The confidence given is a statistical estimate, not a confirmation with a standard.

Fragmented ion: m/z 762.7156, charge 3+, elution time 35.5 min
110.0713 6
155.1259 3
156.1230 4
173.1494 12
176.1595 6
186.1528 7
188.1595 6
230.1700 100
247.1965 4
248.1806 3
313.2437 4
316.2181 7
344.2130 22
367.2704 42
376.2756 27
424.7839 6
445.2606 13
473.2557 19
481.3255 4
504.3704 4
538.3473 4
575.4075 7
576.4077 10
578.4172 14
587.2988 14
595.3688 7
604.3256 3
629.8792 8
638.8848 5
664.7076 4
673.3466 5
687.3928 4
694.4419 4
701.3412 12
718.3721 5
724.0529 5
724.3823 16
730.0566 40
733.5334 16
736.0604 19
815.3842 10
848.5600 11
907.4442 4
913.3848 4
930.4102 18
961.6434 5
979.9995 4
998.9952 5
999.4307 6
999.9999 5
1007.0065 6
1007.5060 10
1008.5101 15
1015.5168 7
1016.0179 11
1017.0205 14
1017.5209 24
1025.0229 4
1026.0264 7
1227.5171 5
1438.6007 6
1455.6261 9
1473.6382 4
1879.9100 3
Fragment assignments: 230.1700: whole tag | 316.2181: a1 | 344.2130: b1 | 367.2704: y2(2+) | 376.2756: y1 | 424.7839: y3(2+) | 445.2606: a2 | 473.2557: b2 | 481.3255: y4(2+) | 538.3473: y5(2+) | 587.2988: b3 | 595.3688: y6(2+) | 629.8792: y7-98(2+) | 673.3466: a4 | 687.3928: y8-98(2+) | 701.3412: b4 | 730.0566: precursor-98(3+) | 733.5334: y2 | 815.3842: b5 | 848.5600: y3 | 907.4442: y11(2+) | 913.3848: b6-17 | 930.4102: b6 | 961.6434: y4 | 999.4307: b7-98 | 1227.5171: b9-98 | 1455.6261: b11-98
Match: (+229.16)-NENNNDS(+79.97)NNIDK(+229.16)K(+229.16)
Estimated confidence: almost certain
Explained intensity: 60%
Cleavages seen: 12 of 12
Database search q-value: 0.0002
Species: Plasmodium falciparum
Order taken from the database: none

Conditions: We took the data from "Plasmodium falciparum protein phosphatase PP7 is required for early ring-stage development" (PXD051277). Species: Plasmodium falciparum 3D7. Sample details: strain: 3D7 DiCre PP7-HA:loxP; material: schizonts (saponin-lysed parasite pellet); medium: RPMI 1640 with Albumax II in human erythrocytes; extract: SMOAC phosphopeptide enrichment, basic reversed-phase fractionation; tmt channels: vehicle (DMSO) vs rapamycin-induced PP7 disruption, 5 each; fraction: fraction 4. The protein sample was treated with trypsin for digestion. The instrument in this experiment was Orbitrap Eclipse; ions were fragmented by HCD.